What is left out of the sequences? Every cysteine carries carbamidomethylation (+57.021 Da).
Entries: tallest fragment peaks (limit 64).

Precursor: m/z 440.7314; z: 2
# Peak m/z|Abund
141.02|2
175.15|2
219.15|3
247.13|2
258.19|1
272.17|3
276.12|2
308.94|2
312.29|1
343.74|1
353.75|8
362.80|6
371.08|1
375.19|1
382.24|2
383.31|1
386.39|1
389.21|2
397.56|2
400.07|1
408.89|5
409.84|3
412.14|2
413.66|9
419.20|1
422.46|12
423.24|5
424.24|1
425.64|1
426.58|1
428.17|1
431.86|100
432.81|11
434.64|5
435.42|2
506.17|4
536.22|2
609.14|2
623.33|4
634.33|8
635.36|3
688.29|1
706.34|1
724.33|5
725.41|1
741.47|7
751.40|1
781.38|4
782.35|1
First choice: VGTSM[+15.9949]LTR (prob. 99%)
Molecular formula: C35H65N11O13S | Calculated mass: 879.4484 Da | Error: -0.2 ppm | Intensity explained: 50% | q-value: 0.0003 | From protein: GTPase Der (der, P0A6P6) | Organism: Escherichia coli | Neutral mass: 879.448 Da
Assigned peaks: 431.86 -> precursor-18^2+, 362.80 -> y_6^2+, 724.33 -> y_6, 623.33 -> y_5, 781.38 -> y_7, 175.15 -> y_1, 536.22 -> y_4, 725.41 -> y_6 13C, 782.35 -> y_7 13C

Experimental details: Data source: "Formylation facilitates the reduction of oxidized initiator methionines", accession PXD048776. Taxonomy: Escherichia coli. Conditions of this sample: method: C18 nanoLC, Orbitrap Fusion Lumos, positive mode, DDA CID. For digestion, trypsin was used. Fragmentation mode: CID. MS2 resolution: low (0.5 m/z tolerance).